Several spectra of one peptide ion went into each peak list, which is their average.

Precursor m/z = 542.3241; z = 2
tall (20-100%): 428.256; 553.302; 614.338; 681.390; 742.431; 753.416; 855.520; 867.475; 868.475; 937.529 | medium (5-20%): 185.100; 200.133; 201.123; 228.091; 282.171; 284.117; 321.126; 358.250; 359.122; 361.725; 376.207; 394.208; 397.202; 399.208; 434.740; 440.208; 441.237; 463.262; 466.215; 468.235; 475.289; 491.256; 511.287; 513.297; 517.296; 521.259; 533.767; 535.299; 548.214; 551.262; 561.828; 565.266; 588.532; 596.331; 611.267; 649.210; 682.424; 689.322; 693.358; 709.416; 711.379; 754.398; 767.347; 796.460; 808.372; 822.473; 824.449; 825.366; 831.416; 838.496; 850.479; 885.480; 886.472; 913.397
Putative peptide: DLIKPGEIAK
Confidence: 99%
Runners-up: n/a
Molecular formula: C49H86N12O15
Calculated mass: 1082.6336 Da
Backbone bonds with an ion: 6 of 9
Source protein: GTPase ERA1, chloroplastic (ERA1, K7UTH7)
Taxon: Zea mays
Order taken from the database: D1-L2, G6-E7, I8-A9
Assigned peaks: y2-H2O+ 200.133, a2+ 201.123, int. PGE 284.117, int. PGEI 397.202, y8++ 428.256, int. PGEIA 468.235, y5+ 517.296, y6-H2O+ 596.331, y6+ 614.338, y7+ 742.431, b7+ 753.416, y8-NH3+ 838.496, y8+ 855.520, b9+ 937.529

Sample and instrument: The sample was taken from Zea mays. Ions fragmented via CID.